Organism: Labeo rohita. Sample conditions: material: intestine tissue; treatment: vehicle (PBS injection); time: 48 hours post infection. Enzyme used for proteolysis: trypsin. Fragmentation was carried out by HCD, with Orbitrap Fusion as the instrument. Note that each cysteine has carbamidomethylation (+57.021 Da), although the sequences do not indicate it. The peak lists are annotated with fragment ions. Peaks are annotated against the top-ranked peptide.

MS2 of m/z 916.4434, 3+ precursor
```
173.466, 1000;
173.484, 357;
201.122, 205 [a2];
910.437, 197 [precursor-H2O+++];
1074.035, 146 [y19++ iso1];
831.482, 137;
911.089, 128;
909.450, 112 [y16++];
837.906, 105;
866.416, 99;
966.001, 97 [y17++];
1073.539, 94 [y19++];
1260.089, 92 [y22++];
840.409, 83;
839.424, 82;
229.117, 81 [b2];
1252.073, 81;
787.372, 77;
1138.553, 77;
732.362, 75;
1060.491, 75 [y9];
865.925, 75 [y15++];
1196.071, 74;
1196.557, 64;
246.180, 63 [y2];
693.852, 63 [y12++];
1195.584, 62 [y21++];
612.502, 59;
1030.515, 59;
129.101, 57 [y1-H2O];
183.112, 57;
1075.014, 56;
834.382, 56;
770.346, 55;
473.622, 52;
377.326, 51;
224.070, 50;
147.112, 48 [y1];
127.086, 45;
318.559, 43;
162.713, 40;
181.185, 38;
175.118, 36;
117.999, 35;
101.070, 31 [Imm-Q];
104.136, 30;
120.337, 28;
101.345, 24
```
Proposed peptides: {"EVEDESQISSKEPTKEDQIEAEVK": "probable"}
Mods: none; Chemical formula: C114H187N29O49; Calculated monoisotopic mass: 2746.3032 Da; Explained intensity: 32%; Bond coverage: 10 of 23; Neutral mass: 2746.308 Da